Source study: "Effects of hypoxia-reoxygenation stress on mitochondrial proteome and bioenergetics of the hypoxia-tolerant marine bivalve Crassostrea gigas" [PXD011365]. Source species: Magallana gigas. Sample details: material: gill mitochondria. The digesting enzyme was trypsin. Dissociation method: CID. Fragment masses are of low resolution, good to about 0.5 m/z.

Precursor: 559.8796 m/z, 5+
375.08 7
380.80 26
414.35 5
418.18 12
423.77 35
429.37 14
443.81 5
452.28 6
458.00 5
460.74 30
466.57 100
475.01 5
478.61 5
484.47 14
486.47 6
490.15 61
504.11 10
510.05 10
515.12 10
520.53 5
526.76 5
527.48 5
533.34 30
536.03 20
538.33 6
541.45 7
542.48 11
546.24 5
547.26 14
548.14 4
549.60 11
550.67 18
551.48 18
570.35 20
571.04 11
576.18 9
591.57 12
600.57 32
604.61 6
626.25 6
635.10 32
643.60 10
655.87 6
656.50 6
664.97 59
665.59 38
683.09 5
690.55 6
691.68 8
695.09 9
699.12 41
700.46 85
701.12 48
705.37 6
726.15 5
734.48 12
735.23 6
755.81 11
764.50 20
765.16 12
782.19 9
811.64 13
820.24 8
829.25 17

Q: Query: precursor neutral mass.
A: 2794.362 Da [(m/z − 1.00728) × 5].

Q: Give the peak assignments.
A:
y4: 452.28
y9²⁺: 536.03
y10²⁺ +E: 600.57
y11²⁺ +E: 664.97
y12²⁺ +A: 700.46
y13²⁺ +Q: 764.50
b11²⁺: 635.10
b12²⁺ +Q: 699.12
b12³⁺: 466.57
b13²⁺ +A: 734.48
b13³⁺: 490.15

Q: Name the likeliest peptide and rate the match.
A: VHIKDHPSPQEQAEEVKEFDAAYK (0.99)

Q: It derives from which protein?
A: Mitochondrial pyruvate carrier (A0A8W8JL13), residues 78 to 101.